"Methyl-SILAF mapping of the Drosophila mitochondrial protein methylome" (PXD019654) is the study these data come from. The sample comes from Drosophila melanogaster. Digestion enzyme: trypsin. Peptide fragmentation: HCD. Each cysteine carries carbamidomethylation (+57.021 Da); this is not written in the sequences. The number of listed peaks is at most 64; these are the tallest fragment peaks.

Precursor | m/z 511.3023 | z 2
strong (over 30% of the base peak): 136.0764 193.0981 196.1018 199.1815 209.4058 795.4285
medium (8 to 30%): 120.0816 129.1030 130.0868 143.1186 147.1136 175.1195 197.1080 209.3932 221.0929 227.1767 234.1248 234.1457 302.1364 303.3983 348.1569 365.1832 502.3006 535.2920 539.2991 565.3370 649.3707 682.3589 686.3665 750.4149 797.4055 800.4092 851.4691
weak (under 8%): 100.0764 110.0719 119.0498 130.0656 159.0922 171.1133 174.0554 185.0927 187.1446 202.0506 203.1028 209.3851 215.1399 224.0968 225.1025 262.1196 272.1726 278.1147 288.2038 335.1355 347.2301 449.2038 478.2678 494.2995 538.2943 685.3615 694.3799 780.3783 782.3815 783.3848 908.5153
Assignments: 147.1136 -> y1, 234.1457 -> y2, 347.2301 -> y3, 494.2995 -> y4, 565.3370 -> y5, 694.3799 -> y6, 795.4285 -> y7, 908.5153 -> y8, 227.1767 -> b2, 129.1030 -> y1-H2O, 130.0868 -> y1-NH3, 199.1815 -> a2, 502.3006 -> p-H2O 2+, 302.1364 -> internal TEA, 348.1569 -> internal EAF, 449.2038 -> internal TEAF, 120.0816 -> immonium F
Peptide: LLTEAFLSK
Chance of being right: 99%
Modified residues: none; Formula: C48H80N10O14; Precursor error: +4.4 ppm; Intensity explained: 29%; Bond coverage: 8 of 8; From protein: Alpha-methylacyl-CoA racemase, isoform A (Amacr, Q9VIK0); Location: 267-275; Measured neutral mass: 1020.590 Da; Stretches of unproven order: none